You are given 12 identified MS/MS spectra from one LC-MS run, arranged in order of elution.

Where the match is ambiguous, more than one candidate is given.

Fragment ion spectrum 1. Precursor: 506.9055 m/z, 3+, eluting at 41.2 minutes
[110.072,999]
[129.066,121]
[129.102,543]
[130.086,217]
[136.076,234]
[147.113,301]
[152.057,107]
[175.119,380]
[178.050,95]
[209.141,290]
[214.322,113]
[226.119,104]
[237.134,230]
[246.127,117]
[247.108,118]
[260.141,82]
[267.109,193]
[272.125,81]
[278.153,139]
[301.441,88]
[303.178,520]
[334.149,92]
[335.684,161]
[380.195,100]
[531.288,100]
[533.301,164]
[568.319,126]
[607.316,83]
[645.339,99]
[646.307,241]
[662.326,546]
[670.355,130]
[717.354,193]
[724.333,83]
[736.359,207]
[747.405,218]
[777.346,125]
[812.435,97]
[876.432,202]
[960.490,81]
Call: AGVDSEDKADLDQR, 0.99
Bond coverage: 6 of 13
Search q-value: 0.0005
Order not shown by the fragments: V3-K8, A9-D10, L11-D12
Assignments:
mz,ion
175.119,y1
303.178,y2
531.288,y4
717.354,y6
724.333,y13(2+)
129.066,b2
272.125,int(GVD)

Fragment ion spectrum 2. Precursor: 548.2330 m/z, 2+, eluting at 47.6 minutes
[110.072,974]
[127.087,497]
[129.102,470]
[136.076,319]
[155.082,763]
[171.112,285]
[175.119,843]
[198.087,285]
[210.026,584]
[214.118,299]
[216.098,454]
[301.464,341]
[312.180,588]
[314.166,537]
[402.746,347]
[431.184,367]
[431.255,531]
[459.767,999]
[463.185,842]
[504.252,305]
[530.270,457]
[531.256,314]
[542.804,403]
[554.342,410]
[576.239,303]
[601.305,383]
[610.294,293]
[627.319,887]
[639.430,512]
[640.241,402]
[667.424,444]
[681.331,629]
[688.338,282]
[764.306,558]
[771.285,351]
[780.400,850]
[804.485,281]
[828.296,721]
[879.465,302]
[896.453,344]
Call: LGPGMADM(ox)C(cam)K, 0.90
Bond coverage: 4 of 9
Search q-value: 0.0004
Order not shown by the fragments: L1-G2, A6-K10
Assignments:
mz,ion
640.241,y5
771.285,y6
828.296,y7
463.185,y8(2+)
171.112,b2
129.102,y1-H2O
576.239,y5-CH4SO
764.306,y7-CH4SO
431.184,y8-CH4SO(2+)

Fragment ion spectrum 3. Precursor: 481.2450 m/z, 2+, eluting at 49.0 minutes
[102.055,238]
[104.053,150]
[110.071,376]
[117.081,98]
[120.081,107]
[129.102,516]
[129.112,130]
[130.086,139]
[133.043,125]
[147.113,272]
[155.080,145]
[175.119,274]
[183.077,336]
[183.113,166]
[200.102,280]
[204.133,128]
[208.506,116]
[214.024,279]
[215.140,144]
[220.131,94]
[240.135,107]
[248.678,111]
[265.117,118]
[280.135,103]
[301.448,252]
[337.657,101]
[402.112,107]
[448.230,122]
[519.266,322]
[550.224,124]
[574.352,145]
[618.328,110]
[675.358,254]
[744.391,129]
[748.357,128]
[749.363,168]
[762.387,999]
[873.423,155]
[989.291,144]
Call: AQSGVASWR, 0.99
Bond coverage: 6 of 8
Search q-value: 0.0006
Order not shown by the fragments: A1-Q2, S7-W8
Assignments:
mz,ion
175.119,y1
448.230,y3
519.266,y4
618.328,y5
675.358,y6
762.387,y7
200.102,b2
873.423,y8-NH3
183.077,b2-NH3
129.112,imm. R

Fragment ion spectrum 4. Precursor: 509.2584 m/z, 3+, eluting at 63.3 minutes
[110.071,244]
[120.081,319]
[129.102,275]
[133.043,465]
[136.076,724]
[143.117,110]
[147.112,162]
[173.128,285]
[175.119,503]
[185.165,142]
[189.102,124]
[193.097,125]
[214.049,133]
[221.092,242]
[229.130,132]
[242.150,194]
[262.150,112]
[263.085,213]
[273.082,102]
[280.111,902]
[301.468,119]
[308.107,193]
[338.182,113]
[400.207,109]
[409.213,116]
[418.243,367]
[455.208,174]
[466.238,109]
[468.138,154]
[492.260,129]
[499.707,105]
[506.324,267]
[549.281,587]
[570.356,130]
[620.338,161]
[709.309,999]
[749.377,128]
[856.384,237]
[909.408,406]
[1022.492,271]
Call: YGALVIC(cam)ETSERK, 0.99
Bond coverage: 6 of 12
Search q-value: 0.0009
Organism: Sus scrofa
Order not shown by the fragments: Y1-G2, A3-V5, T9-R12
Assignments:
mz,ion
147.112,y1
620.338,y5
749.377,y6
909.408,y7
455.208,y7(2+)
1022.492,y8
221.092,b2
129.102,y1-H2O
193.097,a2
242.150,int(GAL)
133.043,imm. C(cam)
136.076,imm. Y
Probable co-eluting peptide: C(cam)FC(cam)MGVSR, charge 2, m/z 508.71; its peaks: y1 175.119, y2 262.150, b2 308.107, y4 418.243, b3 468.138, y5 549.281, y6 709.309, y7 856.384

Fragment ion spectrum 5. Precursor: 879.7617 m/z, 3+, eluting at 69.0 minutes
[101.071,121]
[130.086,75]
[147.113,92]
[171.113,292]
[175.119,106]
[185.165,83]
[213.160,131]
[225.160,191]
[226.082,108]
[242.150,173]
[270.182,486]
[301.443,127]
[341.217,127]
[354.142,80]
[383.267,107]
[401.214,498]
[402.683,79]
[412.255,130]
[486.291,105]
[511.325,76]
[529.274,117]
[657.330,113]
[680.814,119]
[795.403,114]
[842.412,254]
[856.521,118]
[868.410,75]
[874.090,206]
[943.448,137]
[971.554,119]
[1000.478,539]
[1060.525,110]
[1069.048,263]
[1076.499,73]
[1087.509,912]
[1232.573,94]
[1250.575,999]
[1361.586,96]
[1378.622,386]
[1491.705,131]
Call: ENQEPLRSPEDENQDTLRPLEK, 0.90
Bond coverage: 6 of 21
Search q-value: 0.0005
Organism: Sus scrofa
Order not shown by the fragments: E1-E4, P5-S8, P9-Q14, T16-R18, P19-E21
Assignments:
mz,ion
147.113,y1
486.291,y4
856.521,y7
971.554,y8
842.412,y14(2+)
1069.048,y18(2+)
1076.499,b18(2+)
130.086,y1-NH3
1060.525,y18-NH3(2+)
226.082,b2-H2O
354.142,b3-H2O
874.090,prec-NH3(3+)
101.071,imm. Q

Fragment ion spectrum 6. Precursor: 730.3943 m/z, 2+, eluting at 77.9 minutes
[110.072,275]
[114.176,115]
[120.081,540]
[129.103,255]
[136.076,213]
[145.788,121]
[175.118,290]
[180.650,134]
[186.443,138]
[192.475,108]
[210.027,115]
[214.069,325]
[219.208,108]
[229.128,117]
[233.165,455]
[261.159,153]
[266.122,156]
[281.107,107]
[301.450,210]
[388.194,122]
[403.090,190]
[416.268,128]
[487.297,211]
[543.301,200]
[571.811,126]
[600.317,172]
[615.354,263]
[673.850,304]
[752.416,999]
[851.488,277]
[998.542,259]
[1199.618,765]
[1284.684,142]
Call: LFGGSFVHQAAVAR, 0.99
Bond coverage: 11 of 13
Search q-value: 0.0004
Order not shown by the fragments: A11-A13
Assignments:
mz,ion
175.118,y1
416.268,y4
487.297,y5
615.354,y6
752.416,y7
851.488,y8
998.542,y9
543.301,y10(2+)
571.811,y11(2+)
1199.618,y12
600.317,y12(2+)
673.850,y13(2+)
261.159,b2
229.128,y2-NH3
233.165,a2
266.122,int(HQ)
110.072,imm. H
120.081,imm. F

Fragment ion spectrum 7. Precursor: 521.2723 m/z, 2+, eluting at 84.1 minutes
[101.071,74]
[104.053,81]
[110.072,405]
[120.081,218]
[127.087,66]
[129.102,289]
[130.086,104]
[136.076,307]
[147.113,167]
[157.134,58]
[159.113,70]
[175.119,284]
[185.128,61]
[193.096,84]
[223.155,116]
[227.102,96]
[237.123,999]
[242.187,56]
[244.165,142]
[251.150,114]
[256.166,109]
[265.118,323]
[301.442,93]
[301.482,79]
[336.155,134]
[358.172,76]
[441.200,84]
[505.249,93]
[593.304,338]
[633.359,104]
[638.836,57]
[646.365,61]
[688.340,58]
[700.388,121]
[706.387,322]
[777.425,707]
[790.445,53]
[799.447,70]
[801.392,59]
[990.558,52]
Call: TYALAFAER, 0.99
Bond coverage: 4 of 8
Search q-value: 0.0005
Order not shown by the fragments: T1-Y2, A5-E8
Assignments:
mz,ion
175.119,y1
593.304,y5
706.387,y6
777.425,y7
265.118,b2
336.155,b3
358.172,y3-NH3
237.123,a2
157.134,int(AL-CO)
185.128,int(AL)
256.166,int(ALA)
120.081,imm. F
136.076,imm. Y

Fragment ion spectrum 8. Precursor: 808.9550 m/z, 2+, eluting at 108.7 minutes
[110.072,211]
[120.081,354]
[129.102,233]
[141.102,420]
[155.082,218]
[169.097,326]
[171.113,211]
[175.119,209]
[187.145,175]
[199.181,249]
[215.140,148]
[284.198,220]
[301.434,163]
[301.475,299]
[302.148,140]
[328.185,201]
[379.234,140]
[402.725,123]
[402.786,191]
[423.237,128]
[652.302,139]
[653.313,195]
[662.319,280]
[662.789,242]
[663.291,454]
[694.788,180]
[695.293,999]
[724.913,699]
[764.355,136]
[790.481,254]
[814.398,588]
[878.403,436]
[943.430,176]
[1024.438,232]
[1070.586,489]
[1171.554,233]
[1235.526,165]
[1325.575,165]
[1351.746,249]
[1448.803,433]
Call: APPPIAPSLLEQEVR, 0.90
Bond coverage: 4 of 14
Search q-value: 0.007
Order not shown by the fragments: A1-P2, P4-A6, P7-V14
Assignments:
mz,ion
175.119,y1
1070.586,y9
1351.746,y12
1448.803,y13
724.913,y13(2+)
169.097,b2
141.102,a2
379.234,int(PPIA)

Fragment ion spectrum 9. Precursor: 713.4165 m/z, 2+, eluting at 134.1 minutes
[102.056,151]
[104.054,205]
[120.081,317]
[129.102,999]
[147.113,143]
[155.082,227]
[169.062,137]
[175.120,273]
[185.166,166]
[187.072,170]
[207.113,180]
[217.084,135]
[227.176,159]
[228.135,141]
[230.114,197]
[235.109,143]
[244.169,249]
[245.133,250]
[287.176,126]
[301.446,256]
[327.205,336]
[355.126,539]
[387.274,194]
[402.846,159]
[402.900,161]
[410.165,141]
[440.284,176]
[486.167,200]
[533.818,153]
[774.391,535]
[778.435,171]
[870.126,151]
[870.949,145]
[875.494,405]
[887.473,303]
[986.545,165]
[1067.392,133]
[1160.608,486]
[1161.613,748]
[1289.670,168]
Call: VLNLVLPNMSLGR, 0.90
Bond coverage: 5 of 12
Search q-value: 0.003
Order not shown by the fragments: V1-N3, P7-G12
Assignments:
mz,ion
175.120,y1
774.391,y7
887.473,y8
986.545,y9
327.205,b3
440.284,b4
185.166,a2
104.054,imm. M

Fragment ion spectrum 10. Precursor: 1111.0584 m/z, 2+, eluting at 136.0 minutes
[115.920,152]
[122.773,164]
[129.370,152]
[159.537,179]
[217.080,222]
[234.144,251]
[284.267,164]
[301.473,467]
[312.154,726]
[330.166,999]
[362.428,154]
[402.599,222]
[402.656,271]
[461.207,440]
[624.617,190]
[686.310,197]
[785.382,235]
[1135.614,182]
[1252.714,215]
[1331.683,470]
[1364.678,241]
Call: DTLMISQTPEVTC(cam)VVVDVSK, 0.90
Bond coverage: 5 of 19
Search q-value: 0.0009
Order not shown by the fragments: D1-T2, I5-T8, P9-V18, S19-K20
Assignments:
mz,ion
234.144,y2
1331.683,y12
217.080,b2
330.166,b3
461.207,b4
312.154,b3-H2O

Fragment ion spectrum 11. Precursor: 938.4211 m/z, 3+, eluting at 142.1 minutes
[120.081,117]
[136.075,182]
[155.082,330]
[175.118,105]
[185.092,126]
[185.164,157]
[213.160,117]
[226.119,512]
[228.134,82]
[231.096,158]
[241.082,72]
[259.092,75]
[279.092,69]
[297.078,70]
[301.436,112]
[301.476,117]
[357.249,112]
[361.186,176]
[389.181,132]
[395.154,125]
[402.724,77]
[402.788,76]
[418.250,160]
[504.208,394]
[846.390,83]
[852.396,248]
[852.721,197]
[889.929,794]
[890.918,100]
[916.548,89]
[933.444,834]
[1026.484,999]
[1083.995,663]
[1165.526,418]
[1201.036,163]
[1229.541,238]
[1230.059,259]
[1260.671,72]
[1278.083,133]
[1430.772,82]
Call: EEPGAYDWSPAVQYVC(cam)ELEGDRSR, 0.90
Bond coverage: 10 of 23
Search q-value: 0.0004
Order not shown by the fragments: P10-D21, R22-S23
Assignments:
mz,ion
175.118,y1
418.250,y3
889.929,y15(2+)
933.444,y16(2+)
1026.484,y17(2+)
1083.995,y18(2+)
1165.526,y19(2+)
1201.036,y20(2+)
1229.541,y21(2+)
1278.083,y22(2+)
852.396,y22(3+)
259.092,b2
241.082,b2-H2O
395.154,b4-H2O
231.096,a2
155.082,int(PG)
185.092,int(SP)
226.119,int(PGA)
228.134,int(VQ)
389.181,int(PGAY)
504.208,int(PGAYD)
136.075,imm. Y

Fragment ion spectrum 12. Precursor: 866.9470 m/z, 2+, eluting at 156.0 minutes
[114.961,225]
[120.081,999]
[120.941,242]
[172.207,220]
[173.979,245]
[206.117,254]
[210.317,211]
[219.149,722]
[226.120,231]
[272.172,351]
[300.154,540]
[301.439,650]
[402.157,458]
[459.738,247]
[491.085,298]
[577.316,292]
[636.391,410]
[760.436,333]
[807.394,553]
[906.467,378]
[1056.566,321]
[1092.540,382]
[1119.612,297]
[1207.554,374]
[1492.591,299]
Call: IDALLDWVTSVGSSGGR, 0.90
Bond coverage: 4 of 16
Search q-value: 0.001
Order not shown by the fragments: I1-A3, L4-D6, T9-R17
Assignments:
mz,ion
807.394,y9
906.467,y10
1092.540,y11
300.154,b3

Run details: Sample: Sus scrofa domesticus. Digest: trypsin. Acquisition: HCD on Q Exactive HF.